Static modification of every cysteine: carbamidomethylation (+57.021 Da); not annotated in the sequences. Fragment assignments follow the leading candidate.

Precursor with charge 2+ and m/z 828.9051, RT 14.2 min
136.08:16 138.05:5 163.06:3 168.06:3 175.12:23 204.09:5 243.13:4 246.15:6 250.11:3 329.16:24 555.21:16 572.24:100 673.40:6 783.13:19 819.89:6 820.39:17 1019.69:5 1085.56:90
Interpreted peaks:
m/z 175.12: y1 +R
m/z 673.40: y6
m/z 1085.56: y10
m/z 329.16: b3 +RGD
m/z 572.24: b6 +GAD
m/z 555.21: b6-NH3
m/z 820.39: precursor-NH3++
Suggested sequence: RGDGADPEGEGVTLQR (very likely, 90%)
Modified residues: none
Calculated mass: 1655.7863 Da
Mass error: +5.6 ppm
Explained intensity: 79%
Source protein: Large neutral amino acids transporter small subunit 1 (Slc7a5, Q9Z127)
Taxon: Mus musculus
Residues whose order the peaks leave open: R1-D3, G4-D6, P7-E10, G11-Q15

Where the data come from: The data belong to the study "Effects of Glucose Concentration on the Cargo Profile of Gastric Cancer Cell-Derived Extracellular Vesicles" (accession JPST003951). Species: Mus musculus. Sample conditions: strain: GAN-KP gastric cancer cells; material: extracellular vesicles from conditioned medium. The proteins were cleaved with trypsin. Data acquired on Q Exactive.